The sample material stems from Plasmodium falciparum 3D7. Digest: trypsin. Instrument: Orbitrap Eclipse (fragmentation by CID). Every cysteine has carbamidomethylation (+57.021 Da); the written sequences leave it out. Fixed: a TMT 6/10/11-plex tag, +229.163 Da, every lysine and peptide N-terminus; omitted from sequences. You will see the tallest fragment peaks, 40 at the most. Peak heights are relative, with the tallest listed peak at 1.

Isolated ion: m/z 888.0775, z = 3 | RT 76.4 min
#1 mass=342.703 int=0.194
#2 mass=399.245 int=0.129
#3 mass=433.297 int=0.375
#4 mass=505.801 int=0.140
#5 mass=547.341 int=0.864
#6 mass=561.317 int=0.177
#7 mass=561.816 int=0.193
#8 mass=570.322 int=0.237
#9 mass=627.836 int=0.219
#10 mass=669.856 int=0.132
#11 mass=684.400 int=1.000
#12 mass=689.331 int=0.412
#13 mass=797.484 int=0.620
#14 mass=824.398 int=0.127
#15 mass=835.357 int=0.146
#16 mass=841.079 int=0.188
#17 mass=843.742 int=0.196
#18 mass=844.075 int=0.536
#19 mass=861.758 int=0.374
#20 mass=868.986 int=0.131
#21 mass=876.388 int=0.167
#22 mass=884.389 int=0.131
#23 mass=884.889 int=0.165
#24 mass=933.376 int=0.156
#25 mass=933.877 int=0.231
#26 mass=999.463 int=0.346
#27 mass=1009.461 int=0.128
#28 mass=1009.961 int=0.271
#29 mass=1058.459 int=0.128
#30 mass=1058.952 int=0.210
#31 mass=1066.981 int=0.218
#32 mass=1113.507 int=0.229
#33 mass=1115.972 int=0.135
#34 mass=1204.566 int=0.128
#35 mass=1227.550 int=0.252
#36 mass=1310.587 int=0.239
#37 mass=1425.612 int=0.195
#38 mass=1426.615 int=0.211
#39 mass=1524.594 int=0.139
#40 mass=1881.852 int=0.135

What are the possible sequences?
DTNEYFNNT[+79.9663]DENVLHNGK
Probability: 99%
Other contenders: none found

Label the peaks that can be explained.
342.703 = y4++, 399.245 = y5++, 433.297 = y2+, 505.801 = y7++, 547.341 = y3+, 561.317 = y8-H2O++, 561.816 = y8-H2O++ isotope, 570.322 = y8++, 627.836 = y9++, 684.400 = y4+, 689.331 = b4+, 797.484 = y5+, 999.463 = b6+, 1009.461 = b15-H3PO4++, 1009.961 = b15-H3PO4++ isotope, 1113.507 = b7+, 1227.550 = b8+, 1310.587 = b9-H3PO4+, 1425.612 = b10-H3PO4+, 1426.615 = b10-H3PO4+ isotope

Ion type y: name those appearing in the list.
y2, y3, y4, y5, y7, y8 and y9.